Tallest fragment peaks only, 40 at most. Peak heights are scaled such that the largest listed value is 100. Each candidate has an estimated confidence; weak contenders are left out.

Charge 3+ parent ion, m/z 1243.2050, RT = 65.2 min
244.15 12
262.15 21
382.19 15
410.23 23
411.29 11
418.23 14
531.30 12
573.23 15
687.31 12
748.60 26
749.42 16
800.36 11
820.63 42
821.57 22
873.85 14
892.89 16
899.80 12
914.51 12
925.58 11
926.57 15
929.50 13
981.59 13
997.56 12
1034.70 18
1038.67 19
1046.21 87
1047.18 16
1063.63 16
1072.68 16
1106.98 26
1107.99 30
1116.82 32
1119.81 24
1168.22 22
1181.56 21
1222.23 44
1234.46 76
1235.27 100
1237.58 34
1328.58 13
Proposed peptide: no peptide assigned

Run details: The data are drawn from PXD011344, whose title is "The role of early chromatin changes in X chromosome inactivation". The sample analysed here came from Mus musculus. Conditions of this sample: strain: TX1072 female embryonic stem cell line or derived clone; material: embryonic stem cell nuclear extract; extract: anti-FLAG immunoprecipitation, on-bead digest. Peptides were generated by digestion with trypsin. Fragment spectra were generated by HCD and measured on Orbitrap Fusion. Expect fragment mass errors of up to 0.5 m/z.